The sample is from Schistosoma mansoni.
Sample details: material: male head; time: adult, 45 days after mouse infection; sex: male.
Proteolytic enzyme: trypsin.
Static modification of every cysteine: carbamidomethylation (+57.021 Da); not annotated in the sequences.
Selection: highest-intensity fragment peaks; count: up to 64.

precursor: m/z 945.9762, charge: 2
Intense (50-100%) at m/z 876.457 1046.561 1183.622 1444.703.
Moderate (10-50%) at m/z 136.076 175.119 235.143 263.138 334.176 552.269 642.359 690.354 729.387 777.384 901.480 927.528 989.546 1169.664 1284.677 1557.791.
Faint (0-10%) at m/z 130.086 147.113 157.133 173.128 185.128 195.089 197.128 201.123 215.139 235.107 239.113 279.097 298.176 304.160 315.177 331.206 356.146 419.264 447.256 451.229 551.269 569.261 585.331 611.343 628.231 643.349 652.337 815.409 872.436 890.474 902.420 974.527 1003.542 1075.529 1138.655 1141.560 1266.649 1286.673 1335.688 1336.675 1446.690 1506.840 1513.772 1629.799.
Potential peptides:
#1 VYAICTHGIFSGPALER (confidence 99%)
PTMs: only the fixed ones | Chemical formula: C85H131N23O24S | Calculated monoisotopic mass: 1889.9458 Da | Backbone bonds with an ion: 13 of 16 | From protein: ribose-phosphate diphosphokinase (G4VE33) | Position in protein: 244-260 | Organism: Schistosoma mansoni | Measured neutral mass: 1889.938 Da | Order not shown by the fragments: V1-Y2, P13-L15
Ion assignments: y1 at 175.119, y2 at 304.160, y5 at 585.331, y6 at 642.359, y7 at 729.387, y8 at 876.457, y9 at 989.546, y10 at 1046.561, y11 at 1183.622, y12 at 1284.677, y13 at 1444.703, y14 at 1557.791, b2 at 263.138, b3 at 334.176, b4 at 447.256, b8 at 902.420, y12-H2O at 1266.649, a2 at 235.143, a4 at 419.264, int(AI-CO) at 157.133, int(AI) at 185.128, int(HG) at 195.089, int(YA) at 235.107, int(TH) at 239.113, Imm-Y at 136.076